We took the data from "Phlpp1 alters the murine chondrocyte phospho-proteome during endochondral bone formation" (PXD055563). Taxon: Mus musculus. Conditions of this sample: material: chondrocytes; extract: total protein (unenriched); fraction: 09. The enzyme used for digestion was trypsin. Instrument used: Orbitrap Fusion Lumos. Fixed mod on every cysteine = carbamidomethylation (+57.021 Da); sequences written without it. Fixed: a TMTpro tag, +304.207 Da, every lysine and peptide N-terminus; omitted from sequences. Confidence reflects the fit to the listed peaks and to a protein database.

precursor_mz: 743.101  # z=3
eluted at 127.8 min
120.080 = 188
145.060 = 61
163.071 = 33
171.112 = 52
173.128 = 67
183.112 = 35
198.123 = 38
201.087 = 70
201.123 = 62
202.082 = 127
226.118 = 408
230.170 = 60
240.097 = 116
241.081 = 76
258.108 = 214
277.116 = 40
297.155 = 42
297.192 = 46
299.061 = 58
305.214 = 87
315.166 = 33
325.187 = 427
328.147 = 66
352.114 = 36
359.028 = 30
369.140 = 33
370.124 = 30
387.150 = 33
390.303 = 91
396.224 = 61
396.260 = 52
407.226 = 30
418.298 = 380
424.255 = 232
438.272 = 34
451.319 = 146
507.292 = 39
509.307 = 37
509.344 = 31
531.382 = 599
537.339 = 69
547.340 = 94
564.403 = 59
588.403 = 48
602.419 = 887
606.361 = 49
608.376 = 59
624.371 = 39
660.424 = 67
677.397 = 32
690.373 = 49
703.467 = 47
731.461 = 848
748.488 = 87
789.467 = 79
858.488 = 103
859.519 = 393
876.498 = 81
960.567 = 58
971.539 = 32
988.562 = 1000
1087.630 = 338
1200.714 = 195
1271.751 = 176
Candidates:
- LLAEQEVLAPQVVLSLGGS, 99%
Modifications: only the fixed ones
Monoisotopic mass: 2226.2796 Da
Backbone bonds with an ion: 10 of 18
Observed mass: 2226.281 Da
Specificity: one end was not made by the enzyme
Assigned peaks:
b6	988.562
b3	602.419
b4	731.461
b2	531.382
internal-PQV	325.187
internal-PQ	226.118
b5	859.519
b1	418.298
b7	1087.630
internal-PQVV	424.255
internal-EQ	258.108
b8	1200.714
b9	1271.751
y3-H2O	202.082
internal-EQ-H2O	240.097
a1	390.303
intact tag	305.214
internal-AE	201.087
internal-PQVVL	537.339
internal-LS-CO	173.128
internal-LS	201.123
y2-H2O	145.060
internal-APQV	396.224
a6	960.567
internal-LG	171.112
a4	703.467
internal-APQ	297.155
internal-PQVVLS	624.371
internal-PQ-CO	198.123
internal-LS-H2O	183.112
y4-H2O	315.166
y2	163.071
internal-EQE	387.150
internal-EQE-H2O	369.140
b6-NH3	971.539